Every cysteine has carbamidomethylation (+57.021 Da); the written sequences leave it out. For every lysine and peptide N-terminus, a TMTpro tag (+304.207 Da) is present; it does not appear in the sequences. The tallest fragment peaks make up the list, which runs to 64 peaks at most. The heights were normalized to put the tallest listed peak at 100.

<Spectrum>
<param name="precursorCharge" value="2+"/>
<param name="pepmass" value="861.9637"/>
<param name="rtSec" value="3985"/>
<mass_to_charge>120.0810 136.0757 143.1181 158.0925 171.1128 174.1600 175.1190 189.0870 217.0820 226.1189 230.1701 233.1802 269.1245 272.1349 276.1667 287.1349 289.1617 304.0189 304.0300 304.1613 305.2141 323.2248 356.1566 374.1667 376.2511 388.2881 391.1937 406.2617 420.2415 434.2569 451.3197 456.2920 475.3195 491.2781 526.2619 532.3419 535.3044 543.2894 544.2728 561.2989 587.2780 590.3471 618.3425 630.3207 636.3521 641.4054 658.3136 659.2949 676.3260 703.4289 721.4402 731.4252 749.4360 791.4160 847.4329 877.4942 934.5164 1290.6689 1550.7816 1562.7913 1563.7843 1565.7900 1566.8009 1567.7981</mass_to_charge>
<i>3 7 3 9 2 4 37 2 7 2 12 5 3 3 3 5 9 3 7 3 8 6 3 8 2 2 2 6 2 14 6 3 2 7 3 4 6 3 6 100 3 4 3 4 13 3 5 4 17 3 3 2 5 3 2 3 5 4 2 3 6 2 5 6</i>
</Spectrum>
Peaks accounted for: y5 = 561.2989, y1 = 175.1190, y6 = 676.3260, b1 = 434.2569, b3 = 636.3521, y1-NH3 = 158.0925, intact tag = 305.2141, y3-NH3 = 374.1667, SE internal = 217.0820, a1 = 406.2617, b2 = 535.3044, y5-NH3 = 544.2728, b4 = 749.4360, y6-H2O = 658.3136, b6 = 934.5164, y2-NH3 = 287.1349, y6-NH3 = 659.2949, b3-H2O = 618.3425, y5-H2O = 543.2894, b5 = 877.4942, y2 = 304.1613, a4 = 721.4402, GL-CO internal = 143.1181, SE-CO internal = 189.0870, y3 = 391.1937, GL internal = 171.1128, b4-H2O = 731.4252
Putative peptide: ETTIQGLDGLSER (99%)
PTMs: only the fixed ones | Theoretical neutral mass: 1721.9120 Da | Source protein: Fructose-bisphosphate aldolase B (Aldob, P00884) | Protein positions: 122-134 | Protein's organism: Rattus norvegicus | Precursor neutral mass: 1721.913 Da | Order not fixed by the main ion series: G9-L10

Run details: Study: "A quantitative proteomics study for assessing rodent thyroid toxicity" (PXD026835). Sample: Rattus norvegicus. The sample: strain: Wistar (RjHan:WI), male; material: liver; fraction: 2. Digestion of the proteins employed trypsin. MS instrument: Q Exactive HF | fragmentation: HCD.